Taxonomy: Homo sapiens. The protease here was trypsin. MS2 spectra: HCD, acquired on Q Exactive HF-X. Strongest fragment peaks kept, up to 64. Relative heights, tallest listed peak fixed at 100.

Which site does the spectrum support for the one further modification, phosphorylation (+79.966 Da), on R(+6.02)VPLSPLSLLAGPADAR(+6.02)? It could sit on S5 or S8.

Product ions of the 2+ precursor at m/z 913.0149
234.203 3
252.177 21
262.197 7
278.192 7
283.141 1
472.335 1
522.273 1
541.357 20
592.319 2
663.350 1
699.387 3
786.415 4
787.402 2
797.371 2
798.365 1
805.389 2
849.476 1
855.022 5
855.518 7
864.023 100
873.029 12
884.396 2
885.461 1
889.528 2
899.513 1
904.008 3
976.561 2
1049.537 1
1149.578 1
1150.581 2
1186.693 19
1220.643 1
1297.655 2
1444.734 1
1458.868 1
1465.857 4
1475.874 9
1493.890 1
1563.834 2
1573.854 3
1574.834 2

The site is S5: R(+6.02)VPLS(+79.97)PLSLLAGPADAR(+6.02). What is seen for b7 at 849.476, y10 at 976.561 and y12 at 1186.693 fits S5 and does not fit S8.

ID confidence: 0.99
Assigned peaks: y2 (252.177), y6 (592.319), y7 (663.350), y9 (889.528), y10 (976.561), y12 (1186.693), y15 (1563.834), b2 (262.197), b4 (472.335), b7 (849.476), b15 (1573.854), y15-H3PO4 (1465.857), b5-H3PO4 (541.357), b15-H3PO4 (1475.874), a2 (234.203), prec-H3PO4(2+) (864.023), prec-H2O(2+) (904.008)